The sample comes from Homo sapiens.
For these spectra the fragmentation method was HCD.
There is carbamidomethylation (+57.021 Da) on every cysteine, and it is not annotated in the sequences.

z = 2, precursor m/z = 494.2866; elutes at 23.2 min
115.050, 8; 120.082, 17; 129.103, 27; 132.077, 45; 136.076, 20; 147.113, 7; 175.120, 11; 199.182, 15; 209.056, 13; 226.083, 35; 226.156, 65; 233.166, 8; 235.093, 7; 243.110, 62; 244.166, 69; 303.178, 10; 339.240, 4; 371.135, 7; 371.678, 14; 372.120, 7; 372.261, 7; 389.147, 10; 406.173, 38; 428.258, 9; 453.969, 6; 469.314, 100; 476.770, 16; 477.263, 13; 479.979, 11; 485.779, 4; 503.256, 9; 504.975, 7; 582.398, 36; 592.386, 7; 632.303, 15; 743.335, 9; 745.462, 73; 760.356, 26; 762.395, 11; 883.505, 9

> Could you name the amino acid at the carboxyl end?
Lysine, written K.

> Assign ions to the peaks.
y1-H2O+ 129.103 | imm(Y) 136.076 | y1+ 147.113 | b2-NH3+ 226.083 | y2-H2O+ 226.156 | b2+ 243.110 | y2+ 244.166 | int IPK 339.240 | y3+ 372.261 | b3-NH3+ 389.147 | b3+ 406.173 | y4+ 469.314 | y5+ 582.398 | y6+ 745.462

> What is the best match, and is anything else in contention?
NQYIPKPK (99%)

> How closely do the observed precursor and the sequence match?
The computed m/z is 494.2847; the error is therefore +3.8 ppm.